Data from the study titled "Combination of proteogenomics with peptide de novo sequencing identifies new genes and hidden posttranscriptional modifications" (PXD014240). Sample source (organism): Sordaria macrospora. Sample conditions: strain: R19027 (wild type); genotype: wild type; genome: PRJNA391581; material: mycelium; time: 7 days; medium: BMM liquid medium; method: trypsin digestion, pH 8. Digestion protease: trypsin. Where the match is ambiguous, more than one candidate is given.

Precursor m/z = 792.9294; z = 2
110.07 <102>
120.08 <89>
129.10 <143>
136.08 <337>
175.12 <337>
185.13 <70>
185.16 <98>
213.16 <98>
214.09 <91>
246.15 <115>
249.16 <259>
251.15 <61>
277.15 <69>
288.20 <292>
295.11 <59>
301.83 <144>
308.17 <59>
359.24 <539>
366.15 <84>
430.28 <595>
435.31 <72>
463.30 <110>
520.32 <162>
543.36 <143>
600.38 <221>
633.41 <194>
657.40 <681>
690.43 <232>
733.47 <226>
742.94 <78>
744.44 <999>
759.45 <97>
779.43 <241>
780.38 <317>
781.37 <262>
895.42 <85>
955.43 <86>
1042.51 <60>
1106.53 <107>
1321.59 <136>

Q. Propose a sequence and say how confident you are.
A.
#1 VLLHGIGC[Trioxidation]SGGLAALR - 90%

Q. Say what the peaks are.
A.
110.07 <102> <unknown>
120.08 <89> <unknown>
129.10 <143> <unknown>
136.08 <337> <unknown>
175.12 <337> <y1>
185.13 <70> <int. LA>
185.16 <98> <a2>
213.16 <98> <b2>
214.09 <91> <unknown>
246.15 <115> <unknown>
249.16 <259> <unknown>
251.15 <61> <int. LH>
277.15 <69> <unknown>
288.20 <292> <y2>
295.11 <59> <unknown>
301.83 <144> <unknown>
308.17 <59> <int. LHG>
359.24 <539> <y3>
366.15 <84> <unknown>
430.28 <595> <y4>
435.31 <72> <a4>
463.30 <110> <b4>
520.32 <162> <b5>
543.36 <143> <y5>
600.38 <221> <y6>
633.41 <194> <b6>
657.40 <681> <y7>
690.43 <232> <b7>
733.47 <226> <unknown>
742.94 <78> <unknown>
744.44 <999> <y8>
759.45 <97> <unknown>
779.43 <241> <unknown>
780.38 <317> <unknown>
781.37 <262> <unknown>
895.42 <85> <y9>
955.43 <86> <unknown>
1042.51 <60> <b11>
1106.53 <107> <unknown>
1321.59 <136> <unknown>

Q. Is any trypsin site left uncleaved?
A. No site was missed.

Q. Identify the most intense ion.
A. The signal at m/z 744.44 corresponds to y8, namely the last 8 residues (SGGLAALR), charge 1+.